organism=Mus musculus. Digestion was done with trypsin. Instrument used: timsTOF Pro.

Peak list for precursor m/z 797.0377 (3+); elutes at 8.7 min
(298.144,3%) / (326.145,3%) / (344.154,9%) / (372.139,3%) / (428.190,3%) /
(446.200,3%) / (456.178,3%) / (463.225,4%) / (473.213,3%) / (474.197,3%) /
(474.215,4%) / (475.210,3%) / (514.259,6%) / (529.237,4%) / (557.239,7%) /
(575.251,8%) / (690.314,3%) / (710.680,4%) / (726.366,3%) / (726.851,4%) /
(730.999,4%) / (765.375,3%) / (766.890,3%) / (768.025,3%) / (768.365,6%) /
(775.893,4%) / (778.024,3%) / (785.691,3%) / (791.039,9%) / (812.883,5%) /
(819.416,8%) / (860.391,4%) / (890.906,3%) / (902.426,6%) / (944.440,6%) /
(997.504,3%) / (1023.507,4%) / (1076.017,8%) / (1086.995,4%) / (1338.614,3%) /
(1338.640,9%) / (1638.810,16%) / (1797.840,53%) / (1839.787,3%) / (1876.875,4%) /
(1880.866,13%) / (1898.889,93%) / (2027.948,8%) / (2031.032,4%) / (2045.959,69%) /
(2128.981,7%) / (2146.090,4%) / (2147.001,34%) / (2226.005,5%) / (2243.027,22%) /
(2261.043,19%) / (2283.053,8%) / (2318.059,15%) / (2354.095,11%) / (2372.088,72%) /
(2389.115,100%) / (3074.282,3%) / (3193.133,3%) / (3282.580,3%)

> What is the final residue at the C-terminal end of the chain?
Lysine, symbol K.

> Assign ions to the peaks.
m/z 514.259: y_4
m/z 765.375: y_6 +NH
m/z 902.426: y_7 +H
m/z 1338.640: y_11
m/z 726.366: y_12^2 +L
m/z 775.893: y_13^2 +V
m/z 819.416: y_14^2 +S
m/z 1797.840: y_15 +C(+57.02)
m/z 1898.889: y_16 +T
m/z 2045.959: y_17 +F
m/z 2147.001: y_18 +T
m/z 2261.043: y_19 +N
m/z 2318.059: y_20 +G
m/z 344.154: b_4
m/z 812.883: b_15^2
m/z 2243.027: b_20
m/z 997.504: y_8-18
m/z 766.890: y_13-18^2
m/z 890.906: y_15-17^2
m/z 1880.866: y_16-18
m/z 2027.948: y_17-18
m/z 2128.981: y_18-18
m/z 326.145: b_4-18
m/z 473.213: b_5-18
m/z 474.197: b_5-17
m/z 575.251: b_6-17
m/z 2226.005: b_20-17
m/z 791.039: p-18^3
m/z 2389.115: p

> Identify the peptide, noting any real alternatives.
AGNTFTC(+57.02)SVLHEGLHNHHTEK [confident]

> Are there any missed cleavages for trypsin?
Zero.

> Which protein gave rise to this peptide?
Ig gamma-1 chain C region, membrane-bound form (Ighg1, P01869), residues 296 to 316; the same sequence is also encoded elsewhere (other genes: 4).

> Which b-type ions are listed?
b4, b15 and b20.